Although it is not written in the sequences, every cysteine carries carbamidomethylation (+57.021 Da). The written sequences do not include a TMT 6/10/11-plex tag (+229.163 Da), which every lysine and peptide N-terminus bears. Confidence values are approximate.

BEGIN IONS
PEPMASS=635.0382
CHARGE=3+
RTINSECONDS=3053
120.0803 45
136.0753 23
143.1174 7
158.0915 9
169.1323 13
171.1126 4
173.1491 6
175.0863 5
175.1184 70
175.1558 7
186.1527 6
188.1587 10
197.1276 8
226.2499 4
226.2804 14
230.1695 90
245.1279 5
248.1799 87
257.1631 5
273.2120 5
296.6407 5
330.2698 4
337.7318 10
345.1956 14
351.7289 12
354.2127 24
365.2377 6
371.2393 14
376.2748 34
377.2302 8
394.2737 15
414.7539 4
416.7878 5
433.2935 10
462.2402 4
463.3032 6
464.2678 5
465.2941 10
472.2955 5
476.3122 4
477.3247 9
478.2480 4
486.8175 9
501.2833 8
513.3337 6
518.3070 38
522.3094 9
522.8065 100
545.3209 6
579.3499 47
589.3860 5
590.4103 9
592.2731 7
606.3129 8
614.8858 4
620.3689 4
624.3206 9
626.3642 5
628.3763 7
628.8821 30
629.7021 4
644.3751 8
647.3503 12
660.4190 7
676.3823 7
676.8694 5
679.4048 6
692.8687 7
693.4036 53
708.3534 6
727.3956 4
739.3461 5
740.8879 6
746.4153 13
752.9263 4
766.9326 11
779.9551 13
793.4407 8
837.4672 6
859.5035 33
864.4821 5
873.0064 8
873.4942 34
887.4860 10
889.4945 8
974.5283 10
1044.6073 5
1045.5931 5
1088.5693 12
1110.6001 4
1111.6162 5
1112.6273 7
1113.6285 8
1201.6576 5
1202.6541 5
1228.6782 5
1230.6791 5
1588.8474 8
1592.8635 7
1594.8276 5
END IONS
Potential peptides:
1) DKINDLVEFPVR: confident
Bond coverage: 10 of 11; From protein: Ubiquitin carboxyl-terminal hydrolase 19 (USP19, O94966); Observed mass: 1902.093 Da
Peaks accounted for:
120.08	Imm-F
158.09	y1-NH3
169.13	internal PV-CO
175.12	y1
197.13	internal PV
230.17	whole tag
245.13	internal FP
257.16	y2-NH3
345.20	b1
351.73	b2++
354.21	y3-NH3
371.24	y3
465.29	b4++
501.28	y4-NH3
518.31	y4
522.81	b5++
579.35	b6++
620.37	b7-NH3++
628.88	b7++
647.35	y5
693.40	b8++
746.42	y6
766.93	b9++
779.96	y11++
859.50	y7
974.53	y8
1044.61	b5
1088.57	y9
1201.66	y10
1202.65	y10 isotope

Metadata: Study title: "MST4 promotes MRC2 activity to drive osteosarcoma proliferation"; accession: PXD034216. Organism(s): Homo sapiens. Conditions of this sample: strain: SaOS-2; material: osteosarcoma cells; tmt mix: MST4 overexpression and empty vector control, three replicates each. The digestion used trypsin. The mass spectrometer used was Orbitrap Fusion, with HCD as the fragmentation method.